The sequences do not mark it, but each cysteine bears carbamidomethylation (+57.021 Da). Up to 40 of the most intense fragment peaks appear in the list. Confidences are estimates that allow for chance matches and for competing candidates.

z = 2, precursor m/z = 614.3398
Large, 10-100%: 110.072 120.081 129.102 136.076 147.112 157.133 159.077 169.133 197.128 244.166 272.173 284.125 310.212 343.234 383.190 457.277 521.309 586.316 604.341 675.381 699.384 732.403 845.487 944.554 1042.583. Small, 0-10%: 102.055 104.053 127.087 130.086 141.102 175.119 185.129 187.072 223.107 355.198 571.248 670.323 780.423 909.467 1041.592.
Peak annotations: y1 +K 147.112 | y3 +PV 343.234 | y4 +N 457.277 | y5 +F 604.341 | y6 +A 675.381 | y7 +G 732.403 | y8 +I 845.487 | y9 +V 944.554 | y10 +P 1041.592 | y10++ 521.309 | b2 +DA 187.072 | b3 +P 284.125 | b4 +V 383.190 | y1-H2O 129.102 | y1-NH3 130.086 | a2 159.077 | a4 355.198 | internal-PV-CO 169.133 | internal-PV 197.128 | internal-PVI 310.212 | immonium F 120.081
Call: DAPVIGAFNPVK
Confidence in the match: near certain
Elemental formula: C57H90N14O16
Error: -0.7 ppm
Neutral mass: 1226.665 Da

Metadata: Enzymatic digestion was performed using trypsin. The instrument was Q Exactive.